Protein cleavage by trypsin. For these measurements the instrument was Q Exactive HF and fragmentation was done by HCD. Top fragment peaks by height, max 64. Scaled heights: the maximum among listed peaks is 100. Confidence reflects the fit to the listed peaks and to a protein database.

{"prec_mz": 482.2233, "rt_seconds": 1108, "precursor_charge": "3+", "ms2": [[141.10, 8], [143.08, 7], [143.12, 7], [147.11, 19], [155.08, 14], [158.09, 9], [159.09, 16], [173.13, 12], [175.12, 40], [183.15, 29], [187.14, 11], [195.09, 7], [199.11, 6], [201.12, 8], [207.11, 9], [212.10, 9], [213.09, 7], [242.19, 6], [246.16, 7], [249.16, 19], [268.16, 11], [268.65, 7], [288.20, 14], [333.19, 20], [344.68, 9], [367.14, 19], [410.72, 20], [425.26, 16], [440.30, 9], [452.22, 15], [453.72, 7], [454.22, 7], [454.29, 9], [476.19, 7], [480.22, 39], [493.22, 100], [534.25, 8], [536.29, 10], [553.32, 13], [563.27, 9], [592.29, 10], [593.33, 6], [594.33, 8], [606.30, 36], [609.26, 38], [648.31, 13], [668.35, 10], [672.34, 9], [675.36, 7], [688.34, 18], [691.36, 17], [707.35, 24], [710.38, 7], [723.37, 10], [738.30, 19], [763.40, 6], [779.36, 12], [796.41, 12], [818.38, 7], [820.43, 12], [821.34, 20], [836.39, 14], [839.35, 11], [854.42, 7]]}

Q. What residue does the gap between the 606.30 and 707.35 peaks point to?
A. Subtraction gives 101.05, which matches the residue mass of threonine (T) (101.05).

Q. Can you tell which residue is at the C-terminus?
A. That is arginine (R).

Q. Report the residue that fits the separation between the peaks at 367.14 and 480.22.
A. The gap is 113.08, which matches leucine or isoleucine (L/I), residue mass 113.08.

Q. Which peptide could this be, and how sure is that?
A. HGN(deam)GLEETIC(cam)SAR, 0.95

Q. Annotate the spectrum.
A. 175.12 is y1 | 246.16 is y2 | 333.19 is y3 | 493.22 is y4 | 606.30 is y5 | 707.35 is y6 | 836.39 is y7 | 195.09 is b2 | 367.14 is b4 | 480.22 is b5 | 609.26 is b6 | 738.30 is b7 | 839.35 is b8 | 158.09 is y1-NH3 | 476.19 is y4-NH3 | 818.38 is y7-H2O | 821.34 is b8-H2O | 452.22 is a5

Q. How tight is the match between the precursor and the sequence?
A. The m/z calculates to 482.2210, so the error is +4.7 ppm.

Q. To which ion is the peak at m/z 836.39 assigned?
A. The ion observed at m/z 836.39 is y7. It represents the last 7 residues (ETICSAR), charge 1+.

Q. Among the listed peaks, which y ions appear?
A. y1, y2, y3, y4, y5, y6 and y7.